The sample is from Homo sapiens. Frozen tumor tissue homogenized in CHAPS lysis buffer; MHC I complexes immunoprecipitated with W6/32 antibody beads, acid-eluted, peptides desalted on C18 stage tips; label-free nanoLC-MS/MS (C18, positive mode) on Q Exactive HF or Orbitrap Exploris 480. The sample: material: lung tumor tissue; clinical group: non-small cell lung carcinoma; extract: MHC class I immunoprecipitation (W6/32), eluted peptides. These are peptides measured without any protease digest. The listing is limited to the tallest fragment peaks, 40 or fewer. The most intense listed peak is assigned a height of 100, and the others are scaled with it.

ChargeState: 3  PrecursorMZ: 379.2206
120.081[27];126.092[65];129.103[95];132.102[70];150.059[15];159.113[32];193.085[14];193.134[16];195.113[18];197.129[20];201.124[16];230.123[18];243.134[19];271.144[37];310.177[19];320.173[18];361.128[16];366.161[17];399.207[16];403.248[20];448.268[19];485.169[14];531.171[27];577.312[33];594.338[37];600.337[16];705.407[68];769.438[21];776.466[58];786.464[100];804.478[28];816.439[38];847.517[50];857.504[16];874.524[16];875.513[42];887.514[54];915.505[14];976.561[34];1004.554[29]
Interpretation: RYKEKVAEL - 0.99
Error: +0.2 ppm; Bond coverage: 7 of 8; Measured neutral mass: 1134.640 Da; Residues the ladder does not order: R1-Y2
Assigned peaks:
y1	132.10
y2-18	243.13
b2	320.17
b3	448.27
b4	577.31
b5	705.41
b6-18	786.46
b6	804.48
a7	847.52
b7-18	857.50
b7	875.51
a8	976.56
b8	1004.55